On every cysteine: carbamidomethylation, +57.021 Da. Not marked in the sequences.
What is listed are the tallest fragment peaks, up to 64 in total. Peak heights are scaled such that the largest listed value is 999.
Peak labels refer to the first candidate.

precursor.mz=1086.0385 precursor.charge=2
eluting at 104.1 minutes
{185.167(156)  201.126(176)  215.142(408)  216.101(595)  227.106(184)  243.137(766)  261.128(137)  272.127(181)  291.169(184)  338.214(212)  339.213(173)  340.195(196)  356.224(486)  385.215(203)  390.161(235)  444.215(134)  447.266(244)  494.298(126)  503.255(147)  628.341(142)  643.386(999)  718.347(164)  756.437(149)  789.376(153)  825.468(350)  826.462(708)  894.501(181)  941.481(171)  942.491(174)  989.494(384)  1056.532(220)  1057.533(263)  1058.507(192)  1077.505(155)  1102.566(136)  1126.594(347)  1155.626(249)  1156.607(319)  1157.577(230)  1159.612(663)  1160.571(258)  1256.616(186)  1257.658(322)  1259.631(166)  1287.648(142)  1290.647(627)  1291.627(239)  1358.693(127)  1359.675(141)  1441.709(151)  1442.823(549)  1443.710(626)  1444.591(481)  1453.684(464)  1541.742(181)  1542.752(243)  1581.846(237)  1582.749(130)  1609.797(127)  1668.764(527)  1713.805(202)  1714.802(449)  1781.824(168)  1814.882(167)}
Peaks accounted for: 789.376 = y6 | 989.494 = y8 +SL | 1102.566 = y9 +L | 1159.612 = y10 +G | 1290.647 = y11 +M | 1453.684 = y12 +Y | 1668.764 = y14 +SQ | 261.128 = b2 +YP | 390.161 = b3 +E | 503.255 = b4 +L | 718.347 = b6 +SQ | 1077.505 = parent-NH3^2
Proposed sequence: YPELSQYMGLSLNEEEIR
Estimated confidence: almost certain
Other candidates: n/a
Mods: none | Molecular formula: C95H147N23O33S | Precursor error: +17.1 ppm | Share of listed intensity explained: 21% | Cleavages seen: 9 of 17 | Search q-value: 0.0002 | From protein: Syntenin-1 (SDCBP, O00560) | Location: 50-67 | Protein's organism: Homo sapiens | Observed mass: 2170.062 Da

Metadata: Material from Homo sapiens was analysed. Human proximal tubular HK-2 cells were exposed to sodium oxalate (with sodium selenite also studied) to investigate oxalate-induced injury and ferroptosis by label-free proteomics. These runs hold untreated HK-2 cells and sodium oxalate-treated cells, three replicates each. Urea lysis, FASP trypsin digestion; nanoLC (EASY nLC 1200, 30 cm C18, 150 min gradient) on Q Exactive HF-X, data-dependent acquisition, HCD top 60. The sample: strain: HK-2; material: cells; treatment: sodium oxalate. The digesting enzyme was trypsin. The experiment used HCD for fragmentation.